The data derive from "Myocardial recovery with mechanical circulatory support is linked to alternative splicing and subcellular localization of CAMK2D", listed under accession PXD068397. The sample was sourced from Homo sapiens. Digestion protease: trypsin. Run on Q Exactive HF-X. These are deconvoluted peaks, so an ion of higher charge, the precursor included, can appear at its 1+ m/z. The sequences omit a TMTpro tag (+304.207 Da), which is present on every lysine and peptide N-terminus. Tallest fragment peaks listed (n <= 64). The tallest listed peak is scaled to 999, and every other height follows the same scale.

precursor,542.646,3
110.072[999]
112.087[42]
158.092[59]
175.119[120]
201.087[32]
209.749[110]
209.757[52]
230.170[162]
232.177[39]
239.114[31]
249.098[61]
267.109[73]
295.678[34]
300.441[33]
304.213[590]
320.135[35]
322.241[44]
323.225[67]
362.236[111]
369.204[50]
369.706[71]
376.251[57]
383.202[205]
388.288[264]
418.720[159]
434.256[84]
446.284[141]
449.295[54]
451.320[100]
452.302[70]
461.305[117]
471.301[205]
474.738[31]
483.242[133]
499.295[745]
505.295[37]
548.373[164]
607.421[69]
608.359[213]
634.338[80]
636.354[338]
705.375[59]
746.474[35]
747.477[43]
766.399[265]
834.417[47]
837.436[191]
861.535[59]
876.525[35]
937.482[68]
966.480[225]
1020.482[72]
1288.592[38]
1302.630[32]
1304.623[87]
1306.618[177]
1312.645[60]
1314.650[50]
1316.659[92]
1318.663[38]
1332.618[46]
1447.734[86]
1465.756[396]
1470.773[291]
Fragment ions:
| m/z | ion |
|---|---|
| 548.373 | y2+ +KP |
| 861.535 | y5+ +AEI |
| 362.236 | b1+ +G |
| 499.295 | b2+ +H |
| 636.354 | b3+ +H |
| 383.202 | b4++ +E |
| 418.720 | b5++ +A |
| 483.242 | b6++ +E |
| 471.301 | a2+ |
| 608.359 | a3+ |
| 746.474 | internal AEIK |
| 110.072 | H immonium |
Rank 1: GHHEAEIKP [50%]; else GHHEAELKP [50%]